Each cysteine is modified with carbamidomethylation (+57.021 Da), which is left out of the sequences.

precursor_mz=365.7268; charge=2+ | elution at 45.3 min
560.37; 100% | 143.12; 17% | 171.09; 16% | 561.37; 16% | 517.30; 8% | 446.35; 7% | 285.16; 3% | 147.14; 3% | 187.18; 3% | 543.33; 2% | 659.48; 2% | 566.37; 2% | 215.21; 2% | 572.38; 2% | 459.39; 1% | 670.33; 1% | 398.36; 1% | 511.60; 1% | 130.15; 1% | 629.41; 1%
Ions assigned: a2+ (143.12), y1+ (147.14), b2+ (171.09), b3+ (285.16), y4+ (446.35), y5-NH3+ (543.33), y5+ (560.37), y5+ M+1 (561.37), b6-H2O+ (566.37), y6+ (659.48)
Likeliest peptide: AVNLSVK
Posterior probability: 99%
Alternative assignments: none
Mods: none
Monoisotopic mass: 729.4385 Da
Mass error: +0.8 ppm
Cleavages seen: 4 of 6
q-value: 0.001
Protein match: Cell wall hydrolase SleB domain-containing protein (B9G79_13640, A0A1Z3NAN1)
Protein positions: 112-118
Residues the ladder does not order: L4-V6

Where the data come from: The sample: organism: Bdellovibrio bacteriovorus; material: cells; extract: sucrose gradient top fraction (soluble cytosolic proteins); method: LTQ Orbitrap Velos, CID, 120 min stepped gradient. The proteins underwent trypsin digestion. Fragmentation = CID. Low-resolution MS/MS; allow 0.5 m/z on fragment masses.